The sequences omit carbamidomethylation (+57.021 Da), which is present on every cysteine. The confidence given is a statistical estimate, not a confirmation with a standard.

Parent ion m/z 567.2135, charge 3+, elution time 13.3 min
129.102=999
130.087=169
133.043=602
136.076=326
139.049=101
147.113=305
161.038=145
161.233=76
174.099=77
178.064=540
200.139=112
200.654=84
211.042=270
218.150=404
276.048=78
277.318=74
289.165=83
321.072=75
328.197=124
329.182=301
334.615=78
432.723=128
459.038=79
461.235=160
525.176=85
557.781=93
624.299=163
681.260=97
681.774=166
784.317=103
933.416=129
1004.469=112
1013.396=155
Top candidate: CCQTHDNCYDQAK
Reliability: confident, 99%
PTMs: only the fixed ones | Theoretical neutral mass: 1698.6185 Da | Precursor error: +0.1 ppm | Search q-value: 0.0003 | Measured neutral mass: 1698.619 Da
Peak assignments:
- 147.113: y1
- 218.150: y2
- 461.235: y4
- 624.299: y5
- 1013.396: y8
- 321.072: b2
- 129.102: y1-H2O
- 130.087: y1-NH3
- 200.139: y2-H2O
- 328.197: y3-H2O
- 329.182: y3-NH3
- 681.774: y11-NH3 2+
- 133.043: a1
- 136.076: immonium Y

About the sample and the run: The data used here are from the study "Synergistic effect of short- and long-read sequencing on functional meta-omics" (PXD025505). Experimental condition: organism: human gut metagenome; material: feces; clinical group: healthy; extract: protein fraction from sequential DNA/RNA/protein extraction, in-gel tryptic digest. Proteins were subjected to digestion with trypsin. Which instrument? Q Exactive HF.